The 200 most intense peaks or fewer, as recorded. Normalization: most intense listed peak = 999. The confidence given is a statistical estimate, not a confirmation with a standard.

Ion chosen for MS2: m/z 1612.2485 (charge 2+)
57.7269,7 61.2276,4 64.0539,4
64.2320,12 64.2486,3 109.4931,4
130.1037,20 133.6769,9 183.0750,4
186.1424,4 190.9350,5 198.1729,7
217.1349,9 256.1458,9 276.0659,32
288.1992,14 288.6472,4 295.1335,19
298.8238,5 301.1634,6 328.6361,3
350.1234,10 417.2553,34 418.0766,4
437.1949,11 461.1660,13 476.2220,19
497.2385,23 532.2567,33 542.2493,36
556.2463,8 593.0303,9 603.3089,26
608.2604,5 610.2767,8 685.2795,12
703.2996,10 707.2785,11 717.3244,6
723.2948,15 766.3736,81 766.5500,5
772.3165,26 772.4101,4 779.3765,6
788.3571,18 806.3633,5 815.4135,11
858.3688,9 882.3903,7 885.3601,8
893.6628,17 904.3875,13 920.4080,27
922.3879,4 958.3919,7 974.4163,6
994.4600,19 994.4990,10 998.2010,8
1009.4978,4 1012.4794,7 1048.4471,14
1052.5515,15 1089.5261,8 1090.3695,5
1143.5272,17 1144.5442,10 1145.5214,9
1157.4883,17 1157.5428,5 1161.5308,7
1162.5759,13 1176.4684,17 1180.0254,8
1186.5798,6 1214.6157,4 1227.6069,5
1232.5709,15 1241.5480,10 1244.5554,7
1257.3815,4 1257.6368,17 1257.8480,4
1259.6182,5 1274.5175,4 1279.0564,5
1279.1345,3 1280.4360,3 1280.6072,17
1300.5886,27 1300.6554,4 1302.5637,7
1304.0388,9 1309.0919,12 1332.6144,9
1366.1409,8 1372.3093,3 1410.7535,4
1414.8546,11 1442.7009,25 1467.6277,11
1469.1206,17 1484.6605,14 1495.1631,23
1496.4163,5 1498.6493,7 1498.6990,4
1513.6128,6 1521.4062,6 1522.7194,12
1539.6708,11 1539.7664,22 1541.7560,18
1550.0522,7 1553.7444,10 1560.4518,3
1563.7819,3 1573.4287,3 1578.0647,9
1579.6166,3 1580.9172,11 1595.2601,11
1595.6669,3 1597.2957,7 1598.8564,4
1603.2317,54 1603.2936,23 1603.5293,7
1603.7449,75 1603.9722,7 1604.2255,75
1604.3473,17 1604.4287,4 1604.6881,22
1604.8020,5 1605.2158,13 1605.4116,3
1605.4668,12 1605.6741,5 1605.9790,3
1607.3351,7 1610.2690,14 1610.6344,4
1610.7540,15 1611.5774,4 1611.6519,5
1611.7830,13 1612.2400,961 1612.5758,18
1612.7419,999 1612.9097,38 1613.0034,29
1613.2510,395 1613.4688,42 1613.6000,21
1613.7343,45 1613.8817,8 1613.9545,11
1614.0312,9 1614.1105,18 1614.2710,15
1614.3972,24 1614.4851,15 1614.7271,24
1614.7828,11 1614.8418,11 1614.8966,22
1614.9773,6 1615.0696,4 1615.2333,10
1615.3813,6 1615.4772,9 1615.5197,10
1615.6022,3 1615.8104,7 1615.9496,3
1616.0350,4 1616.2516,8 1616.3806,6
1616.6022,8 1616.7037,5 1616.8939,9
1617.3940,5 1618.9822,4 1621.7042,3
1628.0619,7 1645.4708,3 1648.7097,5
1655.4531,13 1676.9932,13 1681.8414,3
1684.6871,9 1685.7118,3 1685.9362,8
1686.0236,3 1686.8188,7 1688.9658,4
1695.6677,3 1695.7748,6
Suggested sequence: ESLYNQANQIAHDEAPWVYLDYADELR (prob. 0.90)
PTMs: none | Chemical formula: C144H207N37O48 | Calculated monoisotopic mass: 3222.4894 Da | Precursor error: -2.2 ppm | Backbone bonds with an ion: 15 of 26 | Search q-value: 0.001
Marked peaks: 288.1992 [y2], 603.3089 [y5], 717.3244 [b6-H2O], 766.3736 [y6], 788.3571 [b7-H2O], 806.3633 [b7], 882.3903 [b16-H2O++], 920.4080 [b8], 994.4990 [y8], 1048.4471 [b9], 1143.5272 [b10-H2O], 1157.5428 [y9], 1161.5308 [b10], 1232.5709 [b11], 1300.5886 [y22-NH3++], 1302.5637 [b22-NH3++], 1309.0919 [y22++], 1366.1409 [y23++], 1442.7009 [y11], 1467.6277 [b13-NH3], 1484.6605 [b13], 1522.7194 [y12-NH3], 1539.7664 [y12], 1603.2317 [parent-H2O++], 1603.7449 [parent-H2O++ iso1], 1612.2400 [parent++], 1612.7419 [parent++ iso1], 1613.2510 [parent++ iso2]

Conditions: The sample derives from Haloferax mediterranei ATCC 33500. Sample details: strain: R-4 (ATCC 33500); material: membrane fraction (detergent micelles); genotype: wild type; treatment: anaerobic with 50 mM nitrate (denitrifying); time: 6 days anaerobic incubation; medium: 20% salt water with 0.5% yeast extract; extract: Triton X-100 solubilised membrane proteins; method: reversed-phase peptide LC, positive ESI QTOF, Auto MS/MS. Peptides were generated by digestion with trypsin. Fragmentation | CID.